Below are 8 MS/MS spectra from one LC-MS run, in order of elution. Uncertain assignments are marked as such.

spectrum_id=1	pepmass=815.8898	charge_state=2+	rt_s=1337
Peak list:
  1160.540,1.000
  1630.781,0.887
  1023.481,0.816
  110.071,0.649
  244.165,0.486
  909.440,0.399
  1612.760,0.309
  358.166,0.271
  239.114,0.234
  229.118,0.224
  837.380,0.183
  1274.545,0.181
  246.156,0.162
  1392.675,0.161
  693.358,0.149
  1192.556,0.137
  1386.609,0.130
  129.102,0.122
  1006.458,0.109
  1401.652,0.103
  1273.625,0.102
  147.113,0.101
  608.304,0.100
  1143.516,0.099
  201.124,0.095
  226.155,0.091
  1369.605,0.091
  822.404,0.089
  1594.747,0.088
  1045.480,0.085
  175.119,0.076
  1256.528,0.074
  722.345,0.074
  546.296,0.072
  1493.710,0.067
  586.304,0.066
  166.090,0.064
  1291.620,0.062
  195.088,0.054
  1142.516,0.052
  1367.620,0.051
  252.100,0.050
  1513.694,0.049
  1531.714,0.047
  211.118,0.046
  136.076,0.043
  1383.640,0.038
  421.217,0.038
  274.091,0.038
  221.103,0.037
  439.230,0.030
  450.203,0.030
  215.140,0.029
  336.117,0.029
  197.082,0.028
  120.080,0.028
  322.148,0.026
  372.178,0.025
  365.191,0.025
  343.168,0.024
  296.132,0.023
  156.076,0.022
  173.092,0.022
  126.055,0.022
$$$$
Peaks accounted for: [(147.113, "y1+"), (244.165, "y2+"), (1045.480, "y10+"), (1192.556, "y11+"), (1291.620, "y12+"), (1392.675, "y13+"), (1493.710, "y14+"), (239.114, "b2+"), (439.230, "b4+"), (586.304, "b5+"), (129.102, "y1-H2O+"), (226.155, "y2-H2O+"), (221.103, "b2-H2O+"), (322.148, "b3-H2O+"), (421.217, "b4-H2O+"), (450.203, "b8-NH3++"), (1256.528, "b12-H2O+"), (1369.605, "b13-H2O+"), (211.118, "a2+"), (1630.781, "parent+"), (110.071, "immonium H"), (120.080, "immonium F")]
Putative IDs:
- HTTVFDNTEGGN[Deamidated]IPK (0.60)
- HTTVFDN[Deamidated]TEGGNIPK (0.35)
The doubt is over which residue is modified.

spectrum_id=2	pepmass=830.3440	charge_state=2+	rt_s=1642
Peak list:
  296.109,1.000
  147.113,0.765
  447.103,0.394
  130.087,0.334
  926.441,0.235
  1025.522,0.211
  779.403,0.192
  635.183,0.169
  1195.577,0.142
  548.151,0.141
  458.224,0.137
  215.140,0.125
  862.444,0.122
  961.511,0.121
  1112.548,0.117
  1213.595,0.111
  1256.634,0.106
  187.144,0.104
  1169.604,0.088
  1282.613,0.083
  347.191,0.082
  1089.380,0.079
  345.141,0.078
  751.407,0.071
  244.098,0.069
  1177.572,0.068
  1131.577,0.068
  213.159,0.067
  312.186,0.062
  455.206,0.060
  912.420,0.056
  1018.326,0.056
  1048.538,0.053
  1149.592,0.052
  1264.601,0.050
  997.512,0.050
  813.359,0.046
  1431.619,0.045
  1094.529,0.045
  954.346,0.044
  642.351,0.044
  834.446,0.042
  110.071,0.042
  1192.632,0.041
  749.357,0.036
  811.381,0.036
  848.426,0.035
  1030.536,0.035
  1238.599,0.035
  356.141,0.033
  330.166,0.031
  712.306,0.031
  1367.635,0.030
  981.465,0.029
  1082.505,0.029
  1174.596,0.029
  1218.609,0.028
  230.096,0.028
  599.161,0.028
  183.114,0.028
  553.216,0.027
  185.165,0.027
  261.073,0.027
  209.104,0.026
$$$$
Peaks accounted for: [(147.113, "y1+"), (296.109, "y2+"), (447.103, "y3+"), (548.151, "y4+"), (635.183, "y5+"), (1089.380, "y9+"), (215.140, "b2+"), (330.166, "b3+"), (458.224, "b4+"), (642.351, "b6+"), (779.403, "b7+"), (926.441, "b8+"), (1112.548, "b10+"), (1213.595, "b11+"), (130.087, "y1-NH3+"), (954.346, "y8-CH4SO+"), (862.444, "b8-CH4SO+"), (455.206, "b8-NH3++"), (961.511, "b9-CH4SO+"), (1048.538, "b10-CH4SO+"), (1094.529, "b10-H2O+"), (1149.592, "b11-CH4SO+"), (1195.577, "b11-H2O+"), (187.144, "a2+"), (751.407, "a7+"), (209.104, "internal AH"), (345.141, "internal TDQ"), (356.141, "internal AHM[Oxidation]"), (110.071, "immonium H")]
Putative IDs:
- ITDQIAHM[Oxidation]VSTC[Trioxidation]C[Methylthio]K (0.85)
- anything else (0.15)
Mods: oxidation on M8, trioxidation on C12 and methylthio (MMTS) blocking on C13 | Monoisotopic mass: 1658.6772 Da | Precursor mass error: -2.3 ppm | Matched intensity: 73% | Residues whose order the peaks leave open: I1-T2

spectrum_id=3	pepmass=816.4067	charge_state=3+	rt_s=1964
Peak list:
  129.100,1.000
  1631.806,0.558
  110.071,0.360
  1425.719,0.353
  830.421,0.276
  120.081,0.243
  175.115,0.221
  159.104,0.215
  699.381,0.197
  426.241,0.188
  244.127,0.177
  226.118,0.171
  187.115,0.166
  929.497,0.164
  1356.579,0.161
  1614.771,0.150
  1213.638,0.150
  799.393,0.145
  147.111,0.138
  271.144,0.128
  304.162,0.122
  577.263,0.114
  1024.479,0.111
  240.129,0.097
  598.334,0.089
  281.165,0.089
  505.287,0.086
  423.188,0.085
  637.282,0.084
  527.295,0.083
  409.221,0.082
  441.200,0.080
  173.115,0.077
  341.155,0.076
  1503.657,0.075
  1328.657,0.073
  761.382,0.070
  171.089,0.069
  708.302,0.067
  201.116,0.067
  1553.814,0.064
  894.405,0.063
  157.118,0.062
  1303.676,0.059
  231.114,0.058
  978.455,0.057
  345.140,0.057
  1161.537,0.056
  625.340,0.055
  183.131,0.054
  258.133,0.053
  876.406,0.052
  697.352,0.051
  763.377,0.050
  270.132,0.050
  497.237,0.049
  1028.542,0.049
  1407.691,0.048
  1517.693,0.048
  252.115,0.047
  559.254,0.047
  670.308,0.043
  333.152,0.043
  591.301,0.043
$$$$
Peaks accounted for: [(527.295, "y5+"), (598.334, "y6+"), (699.381, "y7+"), (830.421, "y8+"), (929.497, "y9+"), (1213.638, "y12+"), (1328.657, "y13+"), (1425.719, "y14+"), (1553.814, "y15+"), (577.263, "b5+"), (708.302, "b6+"), (894.405, "b8+"), (409.221, "y4-NH3+"), (559.254, "b5-H2O+"), (497.237, "internal PN[Deamidated]GQV"), (120.081, "immonium F")]
Putative IDs:
- ADDKFMSVKPN[Deamidated]GQVVMTATPPGR (0.98)
Mods: deamidation on N11 | Monoisotopic mass: 2446.1985 Da | Precursor mass error: -0.1 ppm | Matched intensity: 26% | Residues whose order the peaks leave open: A1-F5, S7-V8, G12-V14, T19-R23

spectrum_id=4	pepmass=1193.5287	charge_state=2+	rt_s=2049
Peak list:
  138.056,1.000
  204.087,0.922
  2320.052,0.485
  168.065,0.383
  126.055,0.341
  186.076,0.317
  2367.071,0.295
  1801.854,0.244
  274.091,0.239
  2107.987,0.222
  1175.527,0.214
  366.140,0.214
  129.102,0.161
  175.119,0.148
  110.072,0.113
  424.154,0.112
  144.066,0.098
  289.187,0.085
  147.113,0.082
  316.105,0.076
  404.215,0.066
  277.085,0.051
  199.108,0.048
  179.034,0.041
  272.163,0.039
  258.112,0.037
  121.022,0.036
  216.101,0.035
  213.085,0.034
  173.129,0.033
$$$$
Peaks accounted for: [(147.113, "y1+"), (289.187, "y3+"), (404.215, "y4+"), (2107.987, "y19+"), (277.085, "b2+"), (424.154, "b3+"), (129.102, "y1-H2O+"), (272.163, "y3-NH3+"), (110.072, "immonium H")]
Putative IDs:
- M[Oxidation]EFPVNHGDTKDDSFIMDAAK isolated at M+2 (0.80)
- M[Oxidation]EFPVN[Deamidated]HGDTKDDSFIMDAAK isolated at M+1 (0.10)
A deamidated peptide is hard to tell from a heavier isotope of the unmodified one.

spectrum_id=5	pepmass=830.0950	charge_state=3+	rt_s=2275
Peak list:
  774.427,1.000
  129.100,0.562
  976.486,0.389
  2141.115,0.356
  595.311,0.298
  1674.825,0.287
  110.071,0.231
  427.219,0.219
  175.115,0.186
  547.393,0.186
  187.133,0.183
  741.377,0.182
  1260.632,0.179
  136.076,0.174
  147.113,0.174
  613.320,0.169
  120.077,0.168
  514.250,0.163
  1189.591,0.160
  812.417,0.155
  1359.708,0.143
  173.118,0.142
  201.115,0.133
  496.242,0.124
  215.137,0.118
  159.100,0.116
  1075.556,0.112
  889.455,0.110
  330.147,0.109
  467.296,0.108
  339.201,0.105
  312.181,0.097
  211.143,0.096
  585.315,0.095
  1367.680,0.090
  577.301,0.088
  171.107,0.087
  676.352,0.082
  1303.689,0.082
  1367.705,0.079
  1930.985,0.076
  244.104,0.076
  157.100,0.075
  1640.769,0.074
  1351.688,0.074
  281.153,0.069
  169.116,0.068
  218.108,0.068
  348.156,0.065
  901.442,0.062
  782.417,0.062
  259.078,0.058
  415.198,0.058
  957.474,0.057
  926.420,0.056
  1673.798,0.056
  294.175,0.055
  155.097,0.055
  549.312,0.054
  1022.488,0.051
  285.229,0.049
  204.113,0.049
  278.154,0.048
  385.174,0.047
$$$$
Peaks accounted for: [(549.312, "y5+"), (774.427, "y7+"), (889.455, "y8+"), (976.486, "y9+"), (1075.556, "y10+"), (1189.591, "y11+"), (595.311, "y11++"), (1260.632, "y12+"), (1359.708, "y13+"), (1674.825, "y15+"), (1930.985, "y18+"), (2141.115, "y20+"), (348.156, "b3+"), (957.474, "y18-NH3++"), (330.147, "b3-H2O+"), (339.201, "internal PIGA"), (415.198, "internal PW[Dioxidation]V"), (467.296, "internal PIGAK")]
Putative IDs:
- VTM[Oxidation]PIGAKPW[Dioxidation]VANVSDPQFVAGR (0.85)
- anything else (0.15)
Mods: oxidation on M3 and dioxidation on W10 | Monoisotopic mass: 2487.2580 Da | Precursor mass error: +2.1 ppm | Matched intensity: 41% | Residues whose order the peaks leave open: V1-M3, P4-I5, G6-K8, P9-W10, P17-Q18, F19-R23

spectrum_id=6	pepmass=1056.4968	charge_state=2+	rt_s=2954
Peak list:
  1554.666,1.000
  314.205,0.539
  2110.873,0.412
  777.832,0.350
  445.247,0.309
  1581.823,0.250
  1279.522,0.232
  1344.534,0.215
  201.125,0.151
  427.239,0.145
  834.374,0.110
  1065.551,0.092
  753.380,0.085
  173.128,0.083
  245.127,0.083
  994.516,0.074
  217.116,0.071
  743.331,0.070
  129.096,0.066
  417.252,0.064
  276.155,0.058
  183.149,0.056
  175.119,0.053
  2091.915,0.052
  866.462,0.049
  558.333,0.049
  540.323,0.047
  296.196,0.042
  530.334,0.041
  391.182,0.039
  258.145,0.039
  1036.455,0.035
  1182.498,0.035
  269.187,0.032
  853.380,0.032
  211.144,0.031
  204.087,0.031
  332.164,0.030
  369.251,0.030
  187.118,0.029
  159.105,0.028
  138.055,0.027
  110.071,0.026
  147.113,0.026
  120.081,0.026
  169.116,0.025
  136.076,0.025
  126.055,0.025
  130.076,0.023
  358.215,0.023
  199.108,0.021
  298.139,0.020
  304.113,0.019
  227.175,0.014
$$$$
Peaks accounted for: [(147.113, "y1+"), (276.155, "y2+"), (391.182, "y3+"), (743.331, "y6+"), (1344.534, "y13+"), (1554.666, "y15+"), (777.832, "y15++"), (834.374, "y16++"), (201.125, "b2+"), (314.205, "b3+"), (445.247, "b4+"), (558.333, "b5+"), (258.145, "y2-H2O+"), (296.196, "b3-H2O+"), (427.239, "b4-H2O+"), (540.323, "b5-H2O+"), (173.128, "a2+"), (417.252, "a4+"), (530.334, "a5+"), (183.149, "internal LP-CO"), (211.144, "internal LP"), (227.175, "internal II"), (358.215, "internal IIM"), (110.071, "immonium H")]
Putative IDs:
- SIIMLPIGGADDGEHSQN[Deamidated]EK (0.90)
Mods: deamidation on N18 | Monoisotopic mass: 2110.9841 Da | Precursor mass error: -2.4 ppm | Matched intensity: 64% | Residues whose order the peaks leave open: S1-I2, P6-I7, G8-E14, H15-Q17

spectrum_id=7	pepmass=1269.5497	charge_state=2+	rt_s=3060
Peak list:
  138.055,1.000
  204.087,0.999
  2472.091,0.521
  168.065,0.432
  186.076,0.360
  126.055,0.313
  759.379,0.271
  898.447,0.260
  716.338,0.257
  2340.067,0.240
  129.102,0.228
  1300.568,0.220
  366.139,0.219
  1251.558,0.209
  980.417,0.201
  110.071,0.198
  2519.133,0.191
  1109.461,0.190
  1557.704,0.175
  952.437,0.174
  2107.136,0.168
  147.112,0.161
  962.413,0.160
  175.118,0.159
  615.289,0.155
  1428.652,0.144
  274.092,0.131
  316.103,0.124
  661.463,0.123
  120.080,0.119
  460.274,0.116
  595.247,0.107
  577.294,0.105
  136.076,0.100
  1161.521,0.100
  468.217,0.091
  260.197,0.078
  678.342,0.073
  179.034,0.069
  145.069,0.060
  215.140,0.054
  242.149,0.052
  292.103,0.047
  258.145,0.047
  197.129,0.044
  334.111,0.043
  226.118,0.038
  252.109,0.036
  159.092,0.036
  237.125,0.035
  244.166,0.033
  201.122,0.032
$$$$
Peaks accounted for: [(147.112, "y1+"), (260.197, "y2+"), (460.274, "y4+"), (1300.568, "y11+"), (1428.652, "y12+"), (1557.704, "y13+"), (468.217, "b5+"), (615.289, "b6+"), (716.338, "b7+"), (129.102, "y1-H2O+"), (980.417, "y8-NH3+"), (110.071, "immonium H"), (120.080, "immonium F")]
Putative IDs:
- TATGHFTC[Methylthio]LEKSDTM[Oxidation]QC[Methylthio]IEAIK isolated at M+3 (0.90)
Mods: methylthio (MMTS) blocking on C8, oxidation on M15 and methylthio (MMTS) blocking on C17 | Monoisotopic mass: 2534.0984 Da | Matched intensity: 23% | Residues whose order the peaks leave open: T1-H5, C8-L9, S12-I18, E19-A20

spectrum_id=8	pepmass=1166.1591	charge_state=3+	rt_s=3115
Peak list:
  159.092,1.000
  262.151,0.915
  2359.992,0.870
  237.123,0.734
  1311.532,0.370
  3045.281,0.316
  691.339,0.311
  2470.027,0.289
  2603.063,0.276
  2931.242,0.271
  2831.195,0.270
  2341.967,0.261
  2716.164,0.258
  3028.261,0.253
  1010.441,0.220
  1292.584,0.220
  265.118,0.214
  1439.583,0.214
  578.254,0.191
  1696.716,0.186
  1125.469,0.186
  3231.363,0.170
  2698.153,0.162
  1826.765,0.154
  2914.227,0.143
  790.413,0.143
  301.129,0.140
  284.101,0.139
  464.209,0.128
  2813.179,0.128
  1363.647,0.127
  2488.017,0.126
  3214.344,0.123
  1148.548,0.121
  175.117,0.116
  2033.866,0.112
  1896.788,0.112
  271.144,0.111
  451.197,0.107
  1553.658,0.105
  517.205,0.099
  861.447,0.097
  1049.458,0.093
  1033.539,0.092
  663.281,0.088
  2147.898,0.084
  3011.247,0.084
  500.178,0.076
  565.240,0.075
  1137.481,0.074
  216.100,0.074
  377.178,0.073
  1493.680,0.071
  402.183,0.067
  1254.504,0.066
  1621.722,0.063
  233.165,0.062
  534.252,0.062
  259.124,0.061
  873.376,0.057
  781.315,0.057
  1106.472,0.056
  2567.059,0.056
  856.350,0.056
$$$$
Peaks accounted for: [(175.117, "y1+"), (262.151, "y2+"), (377.178, "y3+"), (464.209, "y4+"), (578.254, "y5+"), (691.339, "y6+"), (790.413, "y7+"), (861.447, "y8+"), (1010.441, "y9+"), (1125.469, "y10+"), (1254.504, "y11+"), (1311.532, "y12+"), (1553.658, "y14+"), (1826.765, "y17+"), (2359.992, "y22+"), (2603.063, "y24+"), (2716.164, "y25+"), (2831.195, "y26+"), (265.118, "b2+"), (451.197, "b3+"), (565.240, "b4+"), (781.315, "b6+"), (1137.481, "b9+"), (2341.967, "y22-H2O+"), (2698.153, "y25-H2O+"), (2813.179, "y26-H2O+"), (2914.227, "y27-H2O+"), (3028.261, "y28-H2O+"), (3214.344, "y29-H2O+"), (2470.027, "b22-NH3+"), (237.123, "a2+"), (216.100, "internal NT"), (301.129, "internal WN"), (517.205, "internal WNTD"), (663.281, "internal PNNHAE"), (159.092, "immonium W")]
Putative IDs:
- TYWNTDLNEPNNHAEGSLEGEDC[Methylthio]AVLNSN[Deamidated]SR (0.99)
Mods: methylthio (MMTS) blocking on C23 and deamidation on N29 | Monoisotopic mass: 3495.4579 Da | Precursor mass error: -0.7 ppm | Matched intensity: 73% | Residues whose order the peaks leave open: T1-Y2, N8-E9, P10-A14, E15-S17, L18-E19

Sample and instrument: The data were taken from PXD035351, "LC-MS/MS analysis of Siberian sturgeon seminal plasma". The sample was sourced from Acipenser baerii. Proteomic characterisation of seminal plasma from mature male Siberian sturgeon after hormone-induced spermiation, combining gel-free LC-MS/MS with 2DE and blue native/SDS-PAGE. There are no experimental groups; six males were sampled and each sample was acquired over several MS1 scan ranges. Seminal plasma by double centrifugation, 3 kDa concentration; TCEP reduction, MMTS alkylation, trypsin digestion, HLB desalting; Evosep One with C18 column, Orbitrap Exploris 480 DDA HCD, four MS1 ranges (350-600, 600-800, 800-1400, 350-1400 m/z). Conditions of this sample: material: seminal plasma; treatment: LH-RH injection. Proteolytic enzyme: trypsin. For these measurements the instrument was Orbitrap Exploris 480.